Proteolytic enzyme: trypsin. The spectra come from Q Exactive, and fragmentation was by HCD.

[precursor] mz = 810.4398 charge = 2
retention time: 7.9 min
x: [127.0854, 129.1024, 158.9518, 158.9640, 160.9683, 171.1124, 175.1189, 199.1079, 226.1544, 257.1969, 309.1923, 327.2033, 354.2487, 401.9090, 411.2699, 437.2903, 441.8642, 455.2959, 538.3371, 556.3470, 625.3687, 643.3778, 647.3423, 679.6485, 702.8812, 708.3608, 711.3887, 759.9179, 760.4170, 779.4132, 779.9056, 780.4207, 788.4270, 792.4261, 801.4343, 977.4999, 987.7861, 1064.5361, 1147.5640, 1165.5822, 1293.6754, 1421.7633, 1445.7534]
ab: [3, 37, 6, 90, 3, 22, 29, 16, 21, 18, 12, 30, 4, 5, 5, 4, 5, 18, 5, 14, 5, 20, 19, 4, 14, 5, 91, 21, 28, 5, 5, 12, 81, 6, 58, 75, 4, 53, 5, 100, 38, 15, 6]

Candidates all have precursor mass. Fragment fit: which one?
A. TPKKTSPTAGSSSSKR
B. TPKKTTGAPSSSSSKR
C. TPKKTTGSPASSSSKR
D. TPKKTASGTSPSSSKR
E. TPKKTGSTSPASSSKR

It is A, TPKKTSPTAGSSSSKR. Matched b and y ion counts: 16 for A, 13 for B, 14 for C, 13 for D and 14 for E.

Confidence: almost certain, 99%
Peak annotations: 175.1189 y1, 708.3608 y7, 977.4999 y10, 1064.5361 y11, 1165.5822 y12, 1293.6754 y13, 647.3423 y13^2+, 1421.7633 y14, 711.3887 y14^2+, 759.9179 y15^2+, 199.1079 b2, 327.2033 b3, 455.2959 b4, 556.3470 b5, 643.3778 b6, 1445.7534 b15, 1147.5640 y12-18, 702.8812 y14-17^2+, 309.1923 b3-18, 437.2903 b4-18, 538.3371 b5-18, 625.3687 b6-18, 171.1124 a2, 801.4343 p-18^2+, 226.1544 PK internal, 257.1969 KK internal, 354.2487 PKK internal, 760.4170 y15^2+ isotope